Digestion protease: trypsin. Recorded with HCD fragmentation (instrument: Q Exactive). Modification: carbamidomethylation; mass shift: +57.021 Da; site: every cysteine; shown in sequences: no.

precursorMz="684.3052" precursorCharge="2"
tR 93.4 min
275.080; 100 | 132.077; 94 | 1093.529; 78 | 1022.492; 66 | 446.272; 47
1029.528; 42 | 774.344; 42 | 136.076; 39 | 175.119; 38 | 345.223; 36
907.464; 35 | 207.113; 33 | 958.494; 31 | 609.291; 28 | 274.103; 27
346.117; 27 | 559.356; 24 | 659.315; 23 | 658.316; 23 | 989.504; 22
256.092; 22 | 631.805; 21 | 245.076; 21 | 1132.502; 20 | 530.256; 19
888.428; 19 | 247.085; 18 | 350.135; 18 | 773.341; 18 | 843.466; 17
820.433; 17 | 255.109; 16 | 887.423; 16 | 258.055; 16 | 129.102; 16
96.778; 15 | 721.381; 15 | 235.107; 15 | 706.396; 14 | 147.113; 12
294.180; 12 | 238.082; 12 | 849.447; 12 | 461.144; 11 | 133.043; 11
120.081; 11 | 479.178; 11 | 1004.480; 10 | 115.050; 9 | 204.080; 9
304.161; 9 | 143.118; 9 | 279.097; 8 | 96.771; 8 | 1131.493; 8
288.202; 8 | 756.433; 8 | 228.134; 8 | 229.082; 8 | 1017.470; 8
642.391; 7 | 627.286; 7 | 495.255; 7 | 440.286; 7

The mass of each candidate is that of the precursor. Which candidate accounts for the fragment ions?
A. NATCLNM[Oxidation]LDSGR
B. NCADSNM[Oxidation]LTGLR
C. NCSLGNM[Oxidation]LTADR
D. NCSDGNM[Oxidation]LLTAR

Option: B; peptide: NCADSNM[Oxidation]LTGLR.

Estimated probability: 99%
Annotation: 133.043 -> Imm-C(cam), 175.119 -> y1+, 247.085 -> a2+, 256.092 -> internal ADS-H2O, 258.055 -> b2-NH3+, 274.103 -> internal ADS, 275.080 -> b2+, 288.202 -> y2+, 345.223 -> y3+, 346.117 -> b3+, 446.272 -> y4+, 461.144 -> b4+, 559.356 -> y5+, 627.286 -> y11++, 642.391 -> y6-CH4SO+, 706.396 -> y6+, 756.433 -> y7-CH4SO+, 820.433 -> y7+, 843.466 -> y8-CH4SO+, 907.464 -> y8+, 958.494 -> y9-CH4SO+, 1004.480 -> y9-H2O+, 1022.492 -> y9+, 1029.528 -> y10-CH4SO+, 1093.529 -> y10+